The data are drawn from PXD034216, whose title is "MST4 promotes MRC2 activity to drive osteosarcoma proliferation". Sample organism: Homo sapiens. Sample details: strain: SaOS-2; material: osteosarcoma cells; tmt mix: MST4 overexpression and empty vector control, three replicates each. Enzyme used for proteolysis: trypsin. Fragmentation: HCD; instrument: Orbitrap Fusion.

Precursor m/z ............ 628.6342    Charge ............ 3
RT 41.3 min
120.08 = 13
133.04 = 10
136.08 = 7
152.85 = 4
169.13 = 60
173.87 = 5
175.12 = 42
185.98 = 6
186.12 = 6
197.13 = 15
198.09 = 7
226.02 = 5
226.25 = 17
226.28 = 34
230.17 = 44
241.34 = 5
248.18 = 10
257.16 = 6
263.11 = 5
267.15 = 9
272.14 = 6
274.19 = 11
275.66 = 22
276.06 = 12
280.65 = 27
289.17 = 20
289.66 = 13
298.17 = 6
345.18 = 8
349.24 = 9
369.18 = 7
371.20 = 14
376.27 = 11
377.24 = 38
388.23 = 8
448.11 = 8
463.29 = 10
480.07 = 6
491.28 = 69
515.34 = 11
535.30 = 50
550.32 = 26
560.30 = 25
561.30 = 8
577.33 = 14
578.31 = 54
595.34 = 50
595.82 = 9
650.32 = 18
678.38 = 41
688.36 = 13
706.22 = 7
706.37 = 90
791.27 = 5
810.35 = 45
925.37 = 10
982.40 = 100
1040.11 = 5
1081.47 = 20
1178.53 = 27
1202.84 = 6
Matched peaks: 175.12 -> y1, 274.19 -> y2, 388.23 -> y3, 535.30 -> y4, 650.32 -> y5, 810.35 -> y6, 925.37 -> y7, 982.40 -> y8, 1081.47 -> y9, 1178.53 -> y10, 377.24 -> b1, 491.28 -> b2, 578.31 -> b3, 706.37 -> b4, 257.16 -> y2-NH3, 371.20 -> y3-NH3, 560.30 -> b3-H2O, 688.36 -> b4-H2O, 349.24 -> a1, 463.29 -> a2, 550.32 -> a3, 678.38 -> a4, 169.13 -> internal PV-CO, 197.13 -> internal PV, 276.06 -> internal DC(cam), 369.18 -> internal PVGD, 448.11 -> internal GDC(cam)D, 120.08 -> Imm-F, 133.04 -> Imm-C(cam), 230.17 -> tag ion
Peptide: (tmt)-FNSQPVGDC(cam)DFNVR, 99%
Elemental formula: C78[13C]4H123N22[15N]O26S | Error: -1.4 ppm | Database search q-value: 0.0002 | Organism: Homo sapiens